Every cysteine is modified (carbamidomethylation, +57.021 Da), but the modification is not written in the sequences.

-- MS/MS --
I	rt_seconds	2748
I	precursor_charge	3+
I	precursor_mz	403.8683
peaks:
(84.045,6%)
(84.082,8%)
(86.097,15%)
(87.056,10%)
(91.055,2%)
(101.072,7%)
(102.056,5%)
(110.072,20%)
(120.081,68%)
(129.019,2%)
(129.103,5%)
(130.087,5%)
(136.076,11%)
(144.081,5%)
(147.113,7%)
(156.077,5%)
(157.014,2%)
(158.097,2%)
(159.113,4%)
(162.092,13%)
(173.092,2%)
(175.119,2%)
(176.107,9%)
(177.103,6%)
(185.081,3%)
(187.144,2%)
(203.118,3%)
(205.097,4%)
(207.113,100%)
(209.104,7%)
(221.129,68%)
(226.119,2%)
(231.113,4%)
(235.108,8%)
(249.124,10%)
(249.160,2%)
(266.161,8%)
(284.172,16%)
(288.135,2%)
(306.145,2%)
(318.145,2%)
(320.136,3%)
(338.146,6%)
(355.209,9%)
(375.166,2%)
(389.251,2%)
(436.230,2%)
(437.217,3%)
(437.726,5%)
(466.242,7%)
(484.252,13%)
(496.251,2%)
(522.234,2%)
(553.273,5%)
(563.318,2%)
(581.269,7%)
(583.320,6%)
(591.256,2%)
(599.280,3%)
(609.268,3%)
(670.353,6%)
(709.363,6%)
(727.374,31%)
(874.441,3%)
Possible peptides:
1. SFTFGSVEAHK (prob. 99%)
Calculated mass: 1208.5826 Da | Matched intensity: 79% | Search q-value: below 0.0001 | From protein: Dipeptidyl peptidase 3 (dpp3, A0A8C4DG59) | Residues: 342-352 | Order not fixed by the main ion series: S1-F2
Ions assigned: y1+ (147.113), y2+ (284.172), y3+ (355.209), y4+ (484.252), y5+ (583.320), y6+ (670.353), y7+ (727.374), y8+ (874.441), y8++ (437.726), b2+ (235.108), y1-H2O+ (129.103), y1-NH3+ (130.087), y2-H2O+ (266.161), y4-H2O+ (466.242), y7-H2O+ (709.363), y10-NH3++ (553.273), b3-H2O+ (318.145), b5-H2O+ (522.234), b6-H2O+ (609.268), a2+ (207.113), int(FG-CO) (177.103), int(FG) (205.097), int(AH) (209.104), int(FT-CO) (221.129), int(FT-H2O) (231.113), int(FT) (249.124), int(TFG-H2O) (288.135), int(TFG) (306.145), int(EAH-H2O) (320.136), int(EAH) (338.146), int(VEAH) (437.217), immonium E-H2O (84.045), immonium K-NH3 (84.082), immonium E (102.056), immonium H (110.072), immonium F (120.081)

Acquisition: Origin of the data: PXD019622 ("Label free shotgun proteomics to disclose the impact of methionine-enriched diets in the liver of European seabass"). Sample origin: Dicentrarchus labrax. For digestion, trypsin was used. Mass spectrometer: Q Exactive.